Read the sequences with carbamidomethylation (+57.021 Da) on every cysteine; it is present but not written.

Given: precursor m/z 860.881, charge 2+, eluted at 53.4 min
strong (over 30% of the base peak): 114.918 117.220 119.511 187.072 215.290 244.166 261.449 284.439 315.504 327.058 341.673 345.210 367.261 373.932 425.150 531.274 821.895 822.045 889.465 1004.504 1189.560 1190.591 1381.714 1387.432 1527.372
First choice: ESGEEGQDSTAVGETPK (confidence 90%)
Mods: none
Molecular formula: C68H109N19O33
Cleavages seen: 6 of 16
Precursor neutral mass: 1719.747 Da
Residues whose order the peaks leave open: E1-E5, G6-Q7, S9-V12, G13-E14, P16-K17
Fragment ions: y10 1004.504 | y12 1189.560 | y5 531.274 | y2 244.166 | y9 889.465 | y3 345.210

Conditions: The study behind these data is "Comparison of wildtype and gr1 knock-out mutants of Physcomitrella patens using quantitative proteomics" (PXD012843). The sample is from Physcomitrium patens. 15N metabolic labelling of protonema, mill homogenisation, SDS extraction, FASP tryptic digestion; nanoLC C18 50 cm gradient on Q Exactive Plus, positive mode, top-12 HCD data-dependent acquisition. Digestion enzyme: trypsin. The spectra were recorded with HCD fragmentation.